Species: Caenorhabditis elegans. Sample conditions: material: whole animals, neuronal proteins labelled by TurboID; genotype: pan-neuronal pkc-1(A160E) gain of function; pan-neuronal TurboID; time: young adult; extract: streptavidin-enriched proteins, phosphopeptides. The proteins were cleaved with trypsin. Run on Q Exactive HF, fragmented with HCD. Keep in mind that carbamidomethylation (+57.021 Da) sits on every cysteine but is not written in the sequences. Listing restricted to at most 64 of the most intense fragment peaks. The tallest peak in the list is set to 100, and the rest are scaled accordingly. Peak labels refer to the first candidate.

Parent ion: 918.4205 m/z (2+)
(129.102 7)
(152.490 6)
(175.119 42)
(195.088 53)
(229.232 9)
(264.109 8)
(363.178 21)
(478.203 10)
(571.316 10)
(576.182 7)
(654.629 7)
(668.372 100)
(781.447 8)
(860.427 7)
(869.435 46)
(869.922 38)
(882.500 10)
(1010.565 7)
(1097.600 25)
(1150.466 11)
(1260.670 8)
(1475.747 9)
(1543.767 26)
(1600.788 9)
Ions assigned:
  175.119 y1 +R
  571.316 y5
  668.372 y6 +P
  781.447 y7 +L
  882.500 y8 +T
  1010.565 y9 +Q
  1097.600 y10 +S
  1260.670 y11 +Y
  195.088 b2 +HG
  576.182 b5 +S[Phospho]VD
  1543.767 y14-98
  1600.788 y15-98
  264.109 b3-98
  363.178 b4-98
  478.203 b5-98
  1150.466 b10-18
  869.435 precursor-98^2
Top hit: HGS[Phospho]VDYSQTLPPAIDR (secure)
Mods: phosphorylation on S3
Chemical formula: C76H119N22O29P
Monoisotopic mass: 1834.8251 Da
Error: +0.7 ppm
Matched intensity: 83%
Bonds covered: 9 of 15
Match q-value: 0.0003
Species: Caenorhabditis elegans
Neutral mass: 1834.826 Da
Order not shown by the fragments: H1-G2, S3-D5, P12-D15